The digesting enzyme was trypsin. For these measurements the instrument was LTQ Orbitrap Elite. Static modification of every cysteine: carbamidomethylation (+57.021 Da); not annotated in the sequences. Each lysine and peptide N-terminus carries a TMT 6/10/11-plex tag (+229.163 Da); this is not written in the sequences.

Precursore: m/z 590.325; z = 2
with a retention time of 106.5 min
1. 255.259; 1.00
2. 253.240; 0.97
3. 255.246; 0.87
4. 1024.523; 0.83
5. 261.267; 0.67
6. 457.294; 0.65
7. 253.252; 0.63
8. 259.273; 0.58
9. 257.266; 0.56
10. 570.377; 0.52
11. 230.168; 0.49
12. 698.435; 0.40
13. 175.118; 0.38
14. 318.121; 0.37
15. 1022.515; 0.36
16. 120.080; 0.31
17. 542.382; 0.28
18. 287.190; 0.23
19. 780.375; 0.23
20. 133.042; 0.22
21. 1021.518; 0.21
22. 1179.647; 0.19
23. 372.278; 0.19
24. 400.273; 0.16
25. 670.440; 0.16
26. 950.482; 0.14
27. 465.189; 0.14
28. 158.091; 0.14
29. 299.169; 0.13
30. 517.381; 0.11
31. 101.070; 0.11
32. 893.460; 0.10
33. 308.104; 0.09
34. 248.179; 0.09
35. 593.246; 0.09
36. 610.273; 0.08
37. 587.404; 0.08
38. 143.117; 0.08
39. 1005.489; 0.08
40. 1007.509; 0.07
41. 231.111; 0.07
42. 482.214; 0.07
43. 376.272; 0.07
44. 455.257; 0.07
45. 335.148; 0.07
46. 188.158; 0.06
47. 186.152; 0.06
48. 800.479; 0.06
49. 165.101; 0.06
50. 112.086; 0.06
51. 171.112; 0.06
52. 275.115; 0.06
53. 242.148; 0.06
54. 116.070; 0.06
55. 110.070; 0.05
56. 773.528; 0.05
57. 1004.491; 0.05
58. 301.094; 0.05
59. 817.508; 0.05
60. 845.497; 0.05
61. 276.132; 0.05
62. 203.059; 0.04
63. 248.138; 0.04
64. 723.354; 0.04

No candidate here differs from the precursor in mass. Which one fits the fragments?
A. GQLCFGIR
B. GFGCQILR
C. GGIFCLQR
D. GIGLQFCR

Option D: GIGLQFCR.

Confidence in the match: 99%
Peak labels: 101.070 is Imm-Q, 112.086 is Imm-R-NH3, 120.080 is Imm-F, 133.042 is Imm-C(cam), 158.091 is y1-NH3, 175.118 is y1, 230.168 is cleaved tag, 287.190 is b1, 299.169 is int(GLQ), 318.121 is y2-NH3, 335.148 is y2, 372.278 is a2, 400.273 is b2, 457.294 is b3, 465.189 is y3-NH3, 482.214 is y3, 542.382 is a4, 570.377 is b4, 593.246 is y4-NH3, 610.273 is y4, 670.440 is a5, 698.435 is b5, 723.354 is y5, 780.375 is y6, 817.508 is a6, 845.497 is b6, 893.460 is y7, 1179.647 is p